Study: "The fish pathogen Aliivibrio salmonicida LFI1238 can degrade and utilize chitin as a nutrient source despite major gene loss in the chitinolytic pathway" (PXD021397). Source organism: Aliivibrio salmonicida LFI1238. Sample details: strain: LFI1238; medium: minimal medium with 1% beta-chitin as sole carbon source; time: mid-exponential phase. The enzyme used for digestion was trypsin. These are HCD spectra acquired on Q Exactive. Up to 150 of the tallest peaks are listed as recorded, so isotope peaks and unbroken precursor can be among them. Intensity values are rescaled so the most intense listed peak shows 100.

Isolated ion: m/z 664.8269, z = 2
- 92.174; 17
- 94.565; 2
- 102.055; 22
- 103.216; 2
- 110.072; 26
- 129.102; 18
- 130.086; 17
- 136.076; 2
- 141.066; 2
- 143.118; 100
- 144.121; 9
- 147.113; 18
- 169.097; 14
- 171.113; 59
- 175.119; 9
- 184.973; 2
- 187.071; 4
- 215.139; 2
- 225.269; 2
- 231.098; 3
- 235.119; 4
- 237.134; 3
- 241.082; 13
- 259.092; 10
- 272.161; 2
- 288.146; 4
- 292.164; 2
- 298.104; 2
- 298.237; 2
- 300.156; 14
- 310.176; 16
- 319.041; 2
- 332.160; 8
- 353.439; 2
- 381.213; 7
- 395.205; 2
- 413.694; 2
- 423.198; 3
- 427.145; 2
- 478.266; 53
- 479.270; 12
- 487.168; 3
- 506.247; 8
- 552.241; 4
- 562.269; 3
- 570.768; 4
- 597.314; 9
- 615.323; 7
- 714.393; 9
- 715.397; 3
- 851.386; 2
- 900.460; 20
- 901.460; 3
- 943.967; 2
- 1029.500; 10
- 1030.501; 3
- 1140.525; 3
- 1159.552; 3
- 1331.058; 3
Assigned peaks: y1 +K = 147.113 | y2 +Y = 310.176 | y3 +A = 381.213 | y4 +P = 478.266 | y5 +H = 615.323 | y6 +V = 714.393 | y8 +GE = 900.460 | y9 +E = 1029.500 | b2 +GL = 171.113 | b3 +E = 300.156 | b8 = 851.386 | y1-H2O = 129.102 | y1-NH3 = 130.086 | y2-H2O = 292.164 | y9-H2O^2+ = 506.247 | y10-H2O = 1140.525 | y10-H2O^2+ = 570.768 | a2 = 143.118 | a3 = 272.161 | PA internal = 169.097 | EG internal = 187.071 | EE-CO internal = 231.098 | HP internal = 235.119 | VH internal = 237.134 | EE-H2O internal = 241.082 | EE internal = 259.092 | PAY internal = 332.160 | GEVH internal = 423.198 | imm. E = 102.055 | imm. H = 110.072 | imm. Y = 136.076 | a2 isotope = 144.121 | y4 isotope = 479.270 | y6 isotope = 715.397 | y8 isotope = 901.460 | y9 isotope = 1030.501
Proposed peptide: GLEEGEVHPAYK (confidence 0.99)
PTMs: none
Molecular formula: C59H89N15O20
Theoretical neutral mass: 1327.6408 Da
Matched intensity: 86%
Backbone bonds with an ion: 9 of 11
Source protein: 2',3'-cyclic-nucleotide 2'-phosphodiesterase/3'-nucleotidase (cpdB, B6ELP1)
Organism: Aliivibrio salmonicida
Order not shown by the fragments: G1-L2, G5-E6